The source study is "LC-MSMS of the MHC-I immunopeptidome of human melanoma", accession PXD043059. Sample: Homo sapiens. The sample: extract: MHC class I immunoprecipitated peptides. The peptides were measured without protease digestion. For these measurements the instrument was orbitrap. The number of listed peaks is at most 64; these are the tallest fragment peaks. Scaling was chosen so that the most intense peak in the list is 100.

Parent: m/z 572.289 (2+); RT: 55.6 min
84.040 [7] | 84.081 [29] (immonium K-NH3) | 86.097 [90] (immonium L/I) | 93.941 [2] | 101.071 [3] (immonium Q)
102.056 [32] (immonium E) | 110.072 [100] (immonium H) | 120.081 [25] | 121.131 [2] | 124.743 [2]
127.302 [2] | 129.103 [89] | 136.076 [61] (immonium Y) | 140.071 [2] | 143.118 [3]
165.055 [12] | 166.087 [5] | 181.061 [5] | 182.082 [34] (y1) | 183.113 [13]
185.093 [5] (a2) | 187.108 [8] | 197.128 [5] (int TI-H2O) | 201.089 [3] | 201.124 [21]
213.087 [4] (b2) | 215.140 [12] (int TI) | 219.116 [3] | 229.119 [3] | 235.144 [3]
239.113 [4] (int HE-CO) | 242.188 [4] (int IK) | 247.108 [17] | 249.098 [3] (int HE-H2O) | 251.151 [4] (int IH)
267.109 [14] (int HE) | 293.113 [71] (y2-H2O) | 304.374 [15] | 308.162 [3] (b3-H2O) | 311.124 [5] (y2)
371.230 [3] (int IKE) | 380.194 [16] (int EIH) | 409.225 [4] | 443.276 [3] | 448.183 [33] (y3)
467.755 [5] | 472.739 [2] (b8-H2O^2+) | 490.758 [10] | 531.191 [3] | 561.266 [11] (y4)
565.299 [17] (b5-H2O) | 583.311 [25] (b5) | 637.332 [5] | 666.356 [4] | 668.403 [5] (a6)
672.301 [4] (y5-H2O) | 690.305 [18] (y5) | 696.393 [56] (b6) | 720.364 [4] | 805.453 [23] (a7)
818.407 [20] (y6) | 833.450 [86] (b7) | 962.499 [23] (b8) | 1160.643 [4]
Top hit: (-17.03)-QTIKEIHEY, very strong
Mods: cyclisation to pyroglutamate on the N-terminus
Elemental formula: C52H78N12O17
Share of listed intensity explained: 75%
Backbone bonds with an ion: 7 of 8
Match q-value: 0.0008
Taxon: Homo sapiens
Neutral mass: 1142.563 Da